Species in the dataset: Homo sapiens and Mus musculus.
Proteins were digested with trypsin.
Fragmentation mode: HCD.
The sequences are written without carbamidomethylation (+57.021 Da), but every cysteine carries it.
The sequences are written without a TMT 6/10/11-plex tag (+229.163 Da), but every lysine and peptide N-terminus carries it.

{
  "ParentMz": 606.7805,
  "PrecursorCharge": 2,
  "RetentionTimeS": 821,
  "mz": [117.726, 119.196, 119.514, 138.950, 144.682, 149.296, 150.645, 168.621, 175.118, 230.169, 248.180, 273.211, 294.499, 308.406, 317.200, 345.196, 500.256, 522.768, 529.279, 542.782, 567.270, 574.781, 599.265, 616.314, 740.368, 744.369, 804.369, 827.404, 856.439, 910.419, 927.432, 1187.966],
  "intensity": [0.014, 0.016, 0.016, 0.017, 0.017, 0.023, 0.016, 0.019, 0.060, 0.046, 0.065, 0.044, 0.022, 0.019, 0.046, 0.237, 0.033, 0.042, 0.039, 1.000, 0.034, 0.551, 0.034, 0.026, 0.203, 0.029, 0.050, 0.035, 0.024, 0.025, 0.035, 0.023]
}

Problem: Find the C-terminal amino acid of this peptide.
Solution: It is arginine (R).

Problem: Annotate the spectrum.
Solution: 175.12 -> y1 +R | 345.20 -> b1 +D | 529.28 -> b3 +PS | 616.31 -> b4 +S | 744.37 -> b5 +Q | 827.40 -> b6-CH4SO | 317.20 -> a1 | 574.78 -> precursor-CH4SO 2+ | 230.17 -> intact tag

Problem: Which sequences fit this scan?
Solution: DPSSQM(ox)M(ox)R
Assignment confidence: secure

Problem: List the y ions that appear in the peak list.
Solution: y1.

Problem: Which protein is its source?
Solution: ATP-dependent RNA helicase DDX54 (Ddx54, Q8K4L0, Mus musculus), residues 585 to 592.

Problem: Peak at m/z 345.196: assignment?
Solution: The ion b1 accounts for m/z 345.196: the first residue (D), charge 1+.

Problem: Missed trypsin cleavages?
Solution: No, none.